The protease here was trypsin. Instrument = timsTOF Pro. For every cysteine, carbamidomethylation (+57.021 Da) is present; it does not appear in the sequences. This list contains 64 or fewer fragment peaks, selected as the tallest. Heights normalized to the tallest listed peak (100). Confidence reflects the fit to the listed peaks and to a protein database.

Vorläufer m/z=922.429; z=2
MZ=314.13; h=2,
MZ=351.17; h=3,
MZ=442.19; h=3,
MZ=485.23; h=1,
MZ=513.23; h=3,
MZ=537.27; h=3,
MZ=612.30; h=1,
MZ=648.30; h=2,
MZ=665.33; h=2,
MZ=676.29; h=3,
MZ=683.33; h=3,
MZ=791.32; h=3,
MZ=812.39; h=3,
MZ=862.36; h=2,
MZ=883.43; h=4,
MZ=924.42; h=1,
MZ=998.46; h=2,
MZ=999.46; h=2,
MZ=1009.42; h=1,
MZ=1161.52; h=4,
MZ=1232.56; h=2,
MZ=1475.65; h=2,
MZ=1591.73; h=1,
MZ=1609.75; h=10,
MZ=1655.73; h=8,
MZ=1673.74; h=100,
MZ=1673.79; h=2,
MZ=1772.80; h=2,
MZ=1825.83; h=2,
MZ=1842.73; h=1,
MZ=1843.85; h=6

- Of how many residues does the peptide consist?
  A total of 17 residues.

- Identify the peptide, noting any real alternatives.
  - AVPTDQAYDAFQSVGM(ox)K, probability 99%

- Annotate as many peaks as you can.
  1673.74 -> y15 | 1609.75 -> y15-64 | 1655.73 -> y15-18 | 1843.85 -> p | 1161.52 -> y10 | 883.43 -> y8 | 812.39 -> y7 | 513.23 -> int(PTDQA) | 537.27 -> y5 | 442.19 -> int(PTDQ) | 351.17 -> y3 | 683.33 -> b7 | 676.29 -> int(PTDQAY) | 1232.56 -> y11 | 1772.80 -> y16 | 999.46 -> y9 isotope | 665.33 -> y6 | 998.46 -> y9 | 1475.65 -> y13 | 314.13 -> int(PTD) | 648.30 -> y6-17 | 612.30 -> b6

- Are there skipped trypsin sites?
  Count: 0.

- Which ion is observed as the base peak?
  m/z 1673.74: y15, the last 15 residues (PTDQAYDAFQSVGMK), charge 1+.

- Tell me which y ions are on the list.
  y3, y5, y6, y7, y8, y9, y10, y11, y13, y15 and y16.

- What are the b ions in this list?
  b6 and b7.